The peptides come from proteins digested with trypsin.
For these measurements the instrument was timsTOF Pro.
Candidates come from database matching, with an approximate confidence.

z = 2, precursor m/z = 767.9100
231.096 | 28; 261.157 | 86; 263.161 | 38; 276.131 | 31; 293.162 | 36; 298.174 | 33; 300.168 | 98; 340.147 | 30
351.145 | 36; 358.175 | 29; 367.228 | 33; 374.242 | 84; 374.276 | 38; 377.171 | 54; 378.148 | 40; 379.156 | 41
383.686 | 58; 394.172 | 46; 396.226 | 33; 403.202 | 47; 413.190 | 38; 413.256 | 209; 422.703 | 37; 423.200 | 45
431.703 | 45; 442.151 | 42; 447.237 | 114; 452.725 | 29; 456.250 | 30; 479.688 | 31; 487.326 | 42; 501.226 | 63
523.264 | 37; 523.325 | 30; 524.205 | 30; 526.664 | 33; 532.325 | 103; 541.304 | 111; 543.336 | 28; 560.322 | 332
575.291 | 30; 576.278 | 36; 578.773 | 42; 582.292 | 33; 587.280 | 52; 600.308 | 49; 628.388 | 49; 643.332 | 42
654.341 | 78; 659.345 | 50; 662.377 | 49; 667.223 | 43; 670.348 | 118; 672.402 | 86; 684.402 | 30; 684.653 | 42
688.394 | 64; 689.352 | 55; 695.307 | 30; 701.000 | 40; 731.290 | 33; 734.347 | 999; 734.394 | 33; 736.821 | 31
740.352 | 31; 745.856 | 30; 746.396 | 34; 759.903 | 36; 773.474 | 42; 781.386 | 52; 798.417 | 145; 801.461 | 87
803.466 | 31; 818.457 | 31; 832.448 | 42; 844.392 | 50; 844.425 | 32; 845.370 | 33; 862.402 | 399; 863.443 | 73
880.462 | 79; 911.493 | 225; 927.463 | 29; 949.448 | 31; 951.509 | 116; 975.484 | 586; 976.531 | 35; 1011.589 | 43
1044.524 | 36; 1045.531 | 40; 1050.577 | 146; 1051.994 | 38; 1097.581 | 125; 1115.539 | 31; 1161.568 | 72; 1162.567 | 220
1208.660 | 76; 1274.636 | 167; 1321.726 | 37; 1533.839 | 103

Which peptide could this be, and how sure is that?
FLLWLQPLM(+15.99)DSR, secure, 99%

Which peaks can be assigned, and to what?
| m/z | ion |
|---|---|
| 261.157 | b2 |
| 300.168 | LW internal |
| 358.175 | PLM(+15.99) internal |
| 374.242 | b3 |
| 377.171 | y3 |
| 422.703 | y7-H2O++ |
| 423.200 | y7-NH3++ |
| 431.703 | y7++ |
| 524.205 | y4 |
| 532.325 | a4 |
| 560.322 | b4 |
| 670.348 | y6-CH4SO |
| 734.347 | y6 |
| 801.461 | b6 |
| 844.392 | y7-H2O |
| 845.370 | y7-NH3 |
| 862.402 | y7 |
| 975.484 | y8 |
| 1011.589 | b8 |
| 1161.568 | y9 |
| 1274.636 | y10 |

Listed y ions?
y3, y4, y6, y7, y8, y9 and y10.

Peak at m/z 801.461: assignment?
Assignment for m/z 801.461: b6, i.e. the first 6 residues (FLLWLQ), charge 1+.